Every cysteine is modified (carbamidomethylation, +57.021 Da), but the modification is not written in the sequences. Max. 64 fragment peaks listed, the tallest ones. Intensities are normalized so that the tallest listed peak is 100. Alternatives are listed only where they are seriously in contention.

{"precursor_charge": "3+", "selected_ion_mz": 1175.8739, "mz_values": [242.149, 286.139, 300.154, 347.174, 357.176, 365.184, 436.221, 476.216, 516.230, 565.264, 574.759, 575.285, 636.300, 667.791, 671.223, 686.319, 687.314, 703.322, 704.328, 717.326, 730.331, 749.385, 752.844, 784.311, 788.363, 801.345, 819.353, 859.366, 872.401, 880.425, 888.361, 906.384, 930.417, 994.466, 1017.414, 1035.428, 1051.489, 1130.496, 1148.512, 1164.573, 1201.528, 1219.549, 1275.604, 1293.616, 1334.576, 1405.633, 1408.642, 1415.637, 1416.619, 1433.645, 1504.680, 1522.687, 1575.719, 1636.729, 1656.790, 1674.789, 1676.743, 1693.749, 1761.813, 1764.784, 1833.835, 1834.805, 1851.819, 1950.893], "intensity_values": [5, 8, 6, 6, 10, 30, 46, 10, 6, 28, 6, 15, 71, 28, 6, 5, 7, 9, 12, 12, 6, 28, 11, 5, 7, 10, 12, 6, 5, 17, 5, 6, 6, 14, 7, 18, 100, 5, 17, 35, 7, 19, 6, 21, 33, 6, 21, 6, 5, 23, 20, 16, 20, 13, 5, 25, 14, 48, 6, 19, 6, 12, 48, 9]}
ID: MSKEVEDSELADVAAVSAGNNDEIGNMIAEAMSK
Certainty: 99%
Alternatives: none close
Calculated mass: 3524.5957 Da
Precursor mass error: +1.2 ppm
From protein: Chaperonin 60 subunit beta 1, chloroplastic (CPN60B1, P21240)
Protein's organism: Arabidopsis thaliana
Observed mass: 3524.600 Da
Stretches of unproven order: M1-K3, M32-K34
Fragment matches:
242.149 internal-VAA
286.139 internal-ADV
300.154 internal-LAD
347.174 b3
357.176 internal-ADVA
365.184 y3
436.221 y4
476.216 b4
565.264 y5
574.759 b10²⁺
575.285 b5
636.300 y6
667.791 b12²⁺
686.319 b6-H2O
704.328 b6
717.326 b13²⁺
749.385 y7
752.844 b14²⁺
788.363 b15²⁺
801.345 b7-H2O
819.353 b7
872.401 b17-H2O²⁺
880.425 y8
906.384 b8
994.466 y9
1017.414 b9-H2O
1035.428 b9
1051.489 y10
1130.496 b10-H2O
1148.512 b10
1164.573 y11
1201.528 b11-H2O
1219.549 b11
1275.604 y12-H2O
1293.616 y12
1334.576 b12
1408.642 y13
1415.637 b13-H2O
1416.619 b13-NH3
1433.645 b13
1504.680 b14
1522.687 y14
1575.719 b15
1636.729 y15
1656.790 b16-H2O
1674.789 b16
1693.749 y16
1761.813 b17
1764.784 y17
1834.805 y18-NH3
1851.819 y18
1950.893 y19

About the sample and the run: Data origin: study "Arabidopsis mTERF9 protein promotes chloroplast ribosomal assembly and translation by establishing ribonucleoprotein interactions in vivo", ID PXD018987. The sample was prepared from Arabidopsis thaliana. Proteins were cut into peptides with trypsin. MS used: Q Exactive.